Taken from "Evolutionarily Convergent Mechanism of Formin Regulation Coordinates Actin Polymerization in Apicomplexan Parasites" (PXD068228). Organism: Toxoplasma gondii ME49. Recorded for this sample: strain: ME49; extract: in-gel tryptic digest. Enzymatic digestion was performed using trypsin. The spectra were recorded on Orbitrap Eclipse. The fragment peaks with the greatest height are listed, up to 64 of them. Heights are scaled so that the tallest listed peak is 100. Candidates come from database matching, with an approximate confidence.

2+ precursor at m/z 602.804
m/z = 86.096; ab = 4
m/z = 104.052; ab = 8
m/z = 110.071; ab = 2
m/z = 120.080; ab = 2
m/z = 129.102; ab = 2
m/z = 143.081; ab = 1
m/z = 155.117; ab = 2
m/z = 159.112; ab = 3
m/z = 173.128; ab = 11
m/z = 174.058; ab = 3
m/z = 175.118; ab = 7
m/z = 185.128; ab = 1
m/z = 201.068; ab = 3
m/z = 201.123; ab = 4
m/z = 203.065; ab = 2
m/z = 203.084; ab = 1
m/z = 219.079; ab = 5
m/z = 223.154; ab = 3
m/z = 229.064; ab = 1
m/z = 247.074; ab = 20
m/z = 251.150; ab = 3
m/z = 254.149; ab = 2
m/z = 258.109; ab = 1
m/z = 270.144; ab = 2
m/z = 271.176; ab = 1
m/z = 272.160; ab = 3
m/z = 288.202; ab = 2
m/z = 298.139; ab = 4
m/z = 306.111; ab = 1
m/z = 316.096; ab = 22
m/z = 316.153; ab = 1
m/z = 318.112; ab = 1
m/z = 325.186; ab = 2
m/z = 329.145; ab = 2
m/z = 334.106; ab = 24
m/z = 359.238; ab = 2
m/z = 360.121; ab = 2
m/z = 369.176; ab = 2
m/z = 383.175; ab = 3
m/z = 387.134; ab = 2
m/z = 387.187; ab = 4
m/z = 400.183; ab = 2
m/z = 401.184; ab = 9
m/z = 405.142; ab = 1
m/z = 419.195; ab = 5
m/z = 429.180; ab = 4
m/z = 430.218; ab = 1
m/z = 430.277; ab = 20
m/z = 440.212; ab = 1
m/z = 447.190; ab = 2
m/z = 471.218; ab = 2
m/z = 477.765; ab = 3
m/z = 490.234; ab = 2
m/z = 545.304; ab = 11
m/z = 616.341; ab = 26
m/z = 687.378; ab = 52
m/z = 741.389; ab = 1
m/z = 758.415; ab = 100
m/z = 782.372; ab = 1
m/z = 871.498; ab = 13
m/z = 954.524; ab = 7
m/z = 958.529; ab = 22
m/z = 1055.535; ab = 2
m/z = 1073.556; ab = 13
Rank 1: MDSIAAADAAIR (very strong, 99%)
Monoisotopic mass: 1203.5918 Da
Backbone bonds with an ion: 11 of 11
Order not shown by the fragments: none
Peaks accounted for: Imm-L/I at 86.096; Imm-M at 104.052; int. AA at 143.081; int. SI-CO at 173.128; y(1) at 175.118; int. IA at 185.128; int. SI at 201.123; int. DS at 203.065; a(2) at 219.079; b(2)-H2O at 229.064; b(2) at 247.074; int. SIA-H2O at 254.149; int. AAD at 258.109; y(2)-NH3 at 271.176; int. SIA at 272.160; y(2) at 288.202; a(3) at 306.111; b(3)-H2O at 316.096; int. AAAD at 329.145; b(3) at 334.106; y(3) at 359.238; int. DSIA at 387.187; a(4) at 419.195; b(4)-H2O at 429.180; y(4) at 430.277; b(4) at 447.190; y(5) at 545.304; y(6) at 616.341; y(7) at 687.378; y(8)-NH3 at 741.389; y(8) at 758.415; y(9) at 871.498; y(10) at 958.529; y(11) at 1073.556